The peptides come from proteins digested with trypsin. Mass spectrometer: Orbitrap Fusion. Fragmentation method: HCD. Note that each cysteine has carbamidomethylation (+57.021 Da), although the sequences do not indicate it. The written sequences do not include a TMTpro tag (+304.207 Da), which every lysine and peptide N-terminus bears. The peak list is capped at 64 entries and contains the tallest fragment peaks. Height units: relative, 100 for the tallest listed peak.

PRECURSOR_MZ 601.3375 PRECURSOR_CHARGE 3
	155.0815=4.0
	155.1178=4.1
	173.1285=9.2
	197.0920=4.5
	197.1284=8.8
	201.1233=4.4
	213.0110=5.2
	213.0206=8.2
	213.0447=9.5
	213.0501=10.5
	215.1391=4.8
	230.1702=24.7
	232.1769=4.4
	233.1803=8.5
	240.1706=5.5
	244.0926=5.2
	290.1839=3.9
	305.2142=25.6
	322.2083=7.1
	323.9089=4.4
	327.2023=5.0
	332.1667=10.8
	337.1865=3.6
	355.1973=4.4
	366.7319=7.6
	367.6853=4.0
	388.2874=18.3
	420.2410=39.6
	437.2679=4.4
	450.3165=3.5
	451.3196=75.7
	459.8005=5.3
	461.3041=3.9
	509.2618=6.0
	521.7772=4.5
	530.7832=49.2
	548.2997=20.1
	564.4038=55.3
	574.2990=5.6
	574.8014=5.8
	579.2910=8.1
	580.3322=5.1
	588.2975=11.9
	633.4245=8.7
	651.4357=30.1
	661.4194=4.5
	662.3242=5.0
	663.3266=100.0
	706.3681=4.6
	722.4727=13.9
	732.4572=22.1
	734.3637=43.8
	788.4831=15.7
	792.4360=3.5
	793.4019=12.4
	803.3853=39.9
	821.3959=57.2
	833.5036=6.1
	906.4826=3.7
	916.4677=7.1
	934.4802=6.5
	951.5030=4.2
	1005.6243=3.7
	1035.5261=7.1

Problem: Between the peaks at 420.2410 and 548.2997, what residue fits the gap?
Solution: They sit 128.0587 apart, and that matches glutamine (Q) (residue mass 128.0586).

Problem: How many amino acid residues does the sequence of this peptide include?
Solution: Length: 11 residues.

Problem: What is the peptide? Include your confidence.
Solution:
1. DQNASIM(ox)ASLK [99%]

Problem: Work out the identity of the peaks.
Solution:
305.21: cleaved tag
420.24: b(1)
451.32: y(1)
548.30: b(2)
564.40: y(2)
633.42: y(3)-H2O
651.44: y(3)
722.47: y(4)
803.39: b(5)-NH3
916.47: b(6)-NH3
1005.62: y(7)-CH4SO

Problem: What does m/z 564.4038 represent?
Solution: m/z 564.4038 represents y(2), namely the last 2 residues (LK), charge 1+.

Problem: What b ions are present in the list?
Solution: b1 and b2.